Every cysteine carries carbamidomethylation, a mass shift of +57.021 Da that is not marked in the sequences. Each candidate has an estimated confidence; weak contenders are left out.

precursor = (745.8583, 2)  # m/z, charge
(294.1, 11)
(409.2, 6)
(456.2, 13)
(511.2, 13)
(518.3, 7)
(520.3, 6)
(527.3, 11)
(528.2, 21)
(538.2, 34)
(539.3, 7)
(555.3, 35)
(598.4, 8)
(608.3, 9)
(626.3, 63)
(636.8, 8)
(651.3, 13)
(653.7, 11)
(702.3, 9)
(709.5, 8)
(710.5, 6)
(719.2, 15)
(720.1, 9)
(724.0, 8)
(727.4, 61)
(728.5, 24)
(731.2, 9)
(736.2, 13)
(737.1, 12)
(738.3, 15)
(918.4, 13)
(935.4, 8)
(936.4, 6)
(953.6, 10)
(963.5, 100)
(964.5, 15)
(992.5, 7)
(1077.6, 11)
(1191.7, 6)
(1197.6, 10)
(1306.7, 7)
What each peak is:
y2: 294.1
y3: 409.2
y4: 538.2
y5: 651.3
y6: 738.3
y8: 963.5
y9: 1077.6
y10: 1191.7
y11: 1306.7
y11++: 653.7
b5: 528.2
b9: 953.6
b11: 1197.6
y4-H2O: 520.3
b5-NH3: 511.2
b6-NH3: 608.3
b7-NH3: 736.2
b9-H2O: 935.4
y8 M+1: 964.5
Best match: ALDNNPQSIEDFK
Probability correct: 99%
Mods: none
Calculated monoisotopic mass: 1489.7049 Da
Precursor error: -1.9 ppm
Intensity explained: 48%
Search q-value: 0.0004
Protein match: Aspartyl/glutamyl-tRNA(Asn/Gln) amidotransferase subunit B (gatB, O30509)
Protein positions: 426-438

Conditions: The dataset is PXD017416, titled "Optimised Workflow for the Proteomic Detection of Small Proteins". Sampled organism(s): Bacillus subtilis subsp. subtilis str. 168. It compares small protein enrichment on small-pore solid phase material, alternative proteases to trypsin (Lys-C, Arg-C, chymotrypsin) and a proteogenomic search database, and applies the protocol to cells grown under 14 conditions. Sample conditions: strain: 168 trp+; material: cells (intracellular proteins); extract: Lys-C digest; method: LTQ Orbitrap Elite, CID. The protein sample was treated with trypsin for digestion. The spectra were recorded with CID fragmentation. Fragment tolerance: 0.5 m/z.